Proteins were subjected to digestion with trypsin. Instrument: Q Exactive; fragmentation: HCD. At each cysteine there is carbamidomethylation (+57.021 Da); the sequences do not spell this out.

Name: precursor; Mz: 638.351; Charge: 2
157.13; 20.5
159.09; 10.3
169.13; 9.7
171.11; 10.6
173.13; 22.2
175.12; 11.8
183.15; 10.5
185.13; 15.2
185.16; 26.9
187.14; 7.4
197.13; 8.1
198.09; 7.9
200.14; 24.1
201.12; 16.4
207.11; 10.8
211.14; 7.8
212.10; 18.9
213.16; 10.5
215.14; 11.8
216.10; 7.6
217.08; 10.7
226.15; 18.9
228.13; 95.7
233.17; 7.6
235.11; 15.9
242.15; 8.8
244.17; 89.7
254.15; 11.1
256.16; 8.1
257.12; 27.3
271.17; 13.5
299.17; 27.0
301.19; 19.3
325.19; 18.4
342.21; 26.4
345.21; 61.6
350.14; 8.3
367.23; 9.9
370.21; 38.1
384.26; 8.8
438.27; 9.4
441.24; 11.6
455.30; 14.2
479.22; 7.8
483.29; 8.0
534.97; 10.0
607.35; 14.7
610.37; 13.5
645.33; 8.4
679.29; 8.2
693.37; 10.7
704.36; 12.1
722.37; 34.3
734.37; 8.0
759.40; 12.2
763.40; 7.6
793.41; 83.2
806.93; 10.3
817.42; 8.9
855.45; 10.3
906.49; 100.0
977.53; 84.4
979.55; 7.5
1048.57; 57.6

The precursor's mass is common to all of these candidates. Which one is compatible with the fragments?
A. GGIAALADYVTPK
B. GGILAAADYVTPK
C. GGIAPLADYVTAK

Selected: A, GGIAALADYVTPK. Matching b and y ions: 12 for A, 8 for B and 4 for C.

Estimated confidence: very strong
Peak identities:
m/z 157.13: internal IA-CO
m/z 171.11: internal GI
m/z 173.13: internal VT-CO
m/z 185.13: internal IA
m/z 200.14: a3
m/z 201.12: internal VT
m/z 226.15: y2-H2O
m/z 228.13: b3
m/z 242.15: internal GIA
m/z 244.17: y2
m/z 256.16: internal IAA
m/z 271.17: a4
m/z 299.17: b4
m/z 342.21: a5
m/z 345.21: y3
m/z 350.14: internal ADY
m/z 370.21: b5
m/z 455.30: a6
m/z 479.22: internal DYVT
m/z 483.29: b6
m/z 607.35: y5
m/z 704.36: y6-H2O
m/z 722.37: y6
m/z 793.41: y7
m/z 906.49: y8
m/z 977.53: y9
m/z 1048.57: y10